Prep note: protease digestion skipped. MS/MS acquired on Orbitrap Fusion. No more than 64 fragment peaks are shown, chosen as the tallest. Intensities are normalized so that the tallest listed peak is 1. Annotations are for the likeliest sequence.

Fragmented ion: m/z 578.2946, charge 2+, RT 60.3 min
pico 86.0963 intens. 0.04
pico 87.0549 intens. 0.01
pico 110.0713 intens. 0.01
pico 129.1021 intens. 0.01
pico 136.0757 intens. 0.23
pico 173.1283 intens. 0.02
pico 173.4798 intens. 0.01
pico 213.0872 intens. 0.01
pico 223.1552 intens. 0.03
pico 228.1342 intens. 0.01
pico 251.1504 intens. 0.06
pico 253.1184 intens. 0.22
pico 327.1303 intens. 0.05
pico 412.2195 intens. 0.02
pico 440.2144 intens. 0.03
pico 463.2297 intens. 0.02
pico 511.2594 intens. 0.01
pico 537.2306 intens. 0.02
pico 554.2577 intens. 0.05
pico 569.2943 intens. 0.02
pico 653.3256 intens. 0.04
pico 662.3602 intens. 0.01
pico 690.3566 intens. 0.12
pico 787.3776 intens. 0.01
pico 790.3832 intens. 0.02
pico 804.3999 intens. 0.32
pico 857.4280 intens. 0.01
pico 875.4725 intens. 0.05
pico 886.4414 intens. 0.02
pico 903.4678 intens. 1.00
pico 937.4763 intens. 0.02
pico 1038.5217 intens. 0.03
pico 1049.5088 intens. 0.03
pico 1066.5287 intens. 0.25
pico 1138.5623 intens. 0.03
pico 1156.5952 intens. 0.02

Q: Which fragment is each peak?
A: {"86.0963": "imm(L/I)", "87.0549": "imm(N)", "110.0713": "imm(H)", "136.0757": "imm(Y)", "213.0872": "internal PD", "223.1552": "a_2", "228.1342": "internal NI", "251.1504": "b_2", "253.1184": "y_2", "327.1303": "internal PDN", "440.2144": "internal LPDN", "463.2297": "b_4", "554.2577": "internal PDNIN", "653.3256": "internal PDNINV", "662.3602": "a_6", "690.3566": "b_6", "787.3776": "b_7-NH3", "804.3999": "b_7", "875.4725": "a_8", "886.4414": "b_8-NH3", "903.4678": "b_8", "1049.5088": "b_9-NH3", "1066.5287": "b_9"}

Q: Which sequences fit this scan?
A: HLPDNINVYA
Posterior probability: 99%